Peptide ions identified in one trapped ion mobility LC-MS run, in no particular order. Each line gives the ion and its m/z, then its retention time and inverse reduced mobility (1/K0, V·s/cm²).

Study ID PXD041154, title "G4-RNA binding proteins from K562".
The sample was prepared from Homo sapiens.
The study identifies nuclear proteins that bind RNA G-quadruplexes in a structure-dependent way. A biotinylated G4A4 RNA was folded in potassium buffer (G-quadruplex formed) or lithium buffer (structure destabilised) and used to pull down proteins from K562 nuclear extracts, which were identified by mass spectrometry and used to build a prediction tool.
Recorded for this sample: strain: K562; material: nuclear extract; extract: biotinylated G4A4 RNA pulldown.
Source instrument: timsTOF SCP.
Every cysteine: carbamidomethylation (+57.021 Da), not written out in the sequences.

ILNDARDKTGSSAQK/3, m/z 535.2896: 7.1 min, 1/K0 0.813
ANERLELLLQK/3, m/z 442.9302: 24.5 min, 1/K0 0.721
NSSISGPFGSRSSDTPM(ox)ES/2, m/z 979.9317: 19.7 min, 1/K0 1.104
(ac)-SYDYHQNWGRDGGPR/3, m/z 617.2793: 18.9 min, 1/K0 0.852
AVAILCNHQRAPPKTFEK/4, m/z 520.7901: 14.6 min, 1/K0 0.828
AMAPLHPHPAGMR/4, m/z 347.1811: 12.4 min, 1/K0 0.725
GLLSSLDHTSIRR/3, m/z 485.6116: 21.6 min, 1/K0 0.779
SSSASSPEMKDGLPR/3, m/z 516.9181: 14.5 min, 1/K0 0.807
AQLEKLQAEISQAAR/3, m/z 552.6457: 26.0 min, 1/K0 0.861
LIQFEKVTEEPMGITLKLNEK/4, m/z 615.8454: 31.5 min, 1/K0 0.901
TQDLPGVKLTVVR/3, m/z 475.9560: 23.2 min, 1/K0 0.802
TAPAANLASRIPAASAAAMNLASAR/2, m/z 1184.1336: 32.3 min, 1/K0 1.340
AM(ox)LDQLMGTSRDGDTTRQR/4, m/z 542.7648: 18.0 min, 1/K0 0.840
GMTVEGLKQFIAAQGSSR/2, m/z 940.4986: 32.8 min, 1/K0 1.159
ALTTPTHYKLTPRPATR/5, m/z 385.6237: 14.1 min, 1/K0 0.752
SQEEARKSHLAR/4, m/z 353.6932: 4.5 min, 1/K0 0.681
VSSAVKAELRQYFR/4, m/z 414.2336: 23.8 min, 1/K0 0.745
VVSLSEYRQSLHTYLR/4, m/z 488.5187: 26.3 min, 1/K0 0.806
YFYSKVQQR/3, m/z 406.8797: 14.5 min, 1/K0 0.708